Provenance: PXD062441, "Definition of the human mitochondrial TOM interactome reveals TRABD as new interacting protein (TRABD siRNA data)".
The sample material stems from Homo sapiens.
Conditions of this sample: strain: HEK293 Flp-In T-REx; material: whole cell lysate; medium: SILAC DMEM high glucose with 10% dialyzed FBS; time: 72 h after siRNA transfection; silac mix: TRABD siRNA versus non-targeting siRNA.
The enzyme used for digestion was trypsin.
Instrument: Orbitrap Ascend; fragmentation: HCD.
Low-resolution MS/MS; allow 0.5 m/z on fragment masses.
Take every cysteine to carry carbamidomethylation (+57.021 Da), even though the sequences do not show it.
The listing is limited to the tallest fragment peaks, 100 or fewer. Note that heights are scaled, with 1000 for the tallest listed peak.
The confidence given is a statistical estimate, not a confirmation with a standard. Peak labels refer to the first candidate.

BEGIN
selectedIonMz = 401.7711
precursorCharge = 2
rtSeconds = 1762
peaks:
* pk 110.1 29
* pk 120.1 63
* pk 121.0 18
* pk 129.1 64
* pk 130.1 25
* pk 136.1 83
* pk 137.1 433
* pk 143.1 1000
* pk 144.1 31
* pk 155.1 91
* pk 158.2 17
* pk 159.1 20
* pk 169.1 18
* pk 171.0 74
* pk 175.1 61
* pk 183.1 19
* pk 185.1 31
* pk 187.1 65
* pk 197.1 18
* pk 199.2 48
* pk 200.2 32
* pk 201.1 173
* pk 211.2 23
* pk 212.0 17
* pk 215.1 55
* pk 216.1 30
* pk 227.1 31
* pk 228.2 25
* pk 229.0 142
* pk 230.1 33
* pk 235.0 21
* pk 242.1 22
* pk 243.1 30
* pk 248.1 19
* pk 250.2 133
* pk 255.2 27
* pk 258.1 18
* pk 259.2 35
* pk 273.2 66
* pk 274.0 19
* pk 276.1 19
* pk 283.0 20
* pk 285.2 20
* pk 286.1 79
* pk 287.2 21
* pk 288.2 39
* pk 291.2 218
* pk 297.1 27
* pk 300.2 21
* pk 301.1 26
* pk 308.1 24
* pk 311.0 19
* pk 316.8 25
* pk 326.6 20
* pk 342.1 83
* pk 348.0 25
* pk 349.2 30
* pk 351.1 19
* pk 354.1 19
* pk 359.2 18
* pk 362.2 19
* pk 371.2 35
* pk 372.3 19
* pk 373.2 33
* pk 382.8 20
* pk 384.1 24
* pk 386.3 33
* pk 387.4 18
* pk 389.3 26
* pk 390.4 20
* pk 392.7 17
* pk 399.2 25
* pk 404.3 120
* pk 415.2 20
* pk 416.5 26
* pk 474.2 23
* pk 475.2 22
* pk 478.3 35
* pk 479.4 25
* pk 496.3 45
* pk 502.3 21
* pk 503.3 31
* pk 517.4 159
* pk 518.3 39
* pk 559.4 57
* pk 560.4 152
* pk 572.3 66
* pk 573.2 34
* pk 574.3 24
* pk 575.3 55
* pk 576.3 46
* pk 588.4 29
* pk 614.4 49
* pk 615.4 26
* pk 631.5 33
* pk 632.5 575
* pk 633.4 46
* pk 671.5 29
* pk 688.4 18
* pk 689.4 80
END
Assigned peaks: 155.1: y1 +K(+8), 291.2: y2 +K(+8), 404.3: y3 +L, 517.4: y4 +L, 632.5: y5 +D, 171.0: b2 +GI, 286.1: b3 +D, 399.2: b4 +L, 137.1: y1-H2O, 273.2: y2-H2O, 386.3: y3-H2O, 614.4: y5-H2O, 143.1: a2, 518.3: y4 M+1, 633.4: y5 M+1
Matches:
#1 GIDLLK(+8)K(+8) (firm)
Modifications: a heavy SILAC label on K6 and a heavy SILAC label on K7 | Formula: C24[13C]12H67N5[15N]4O10 | Explained intensity: 49% | Bonds covered: 5 of 6 | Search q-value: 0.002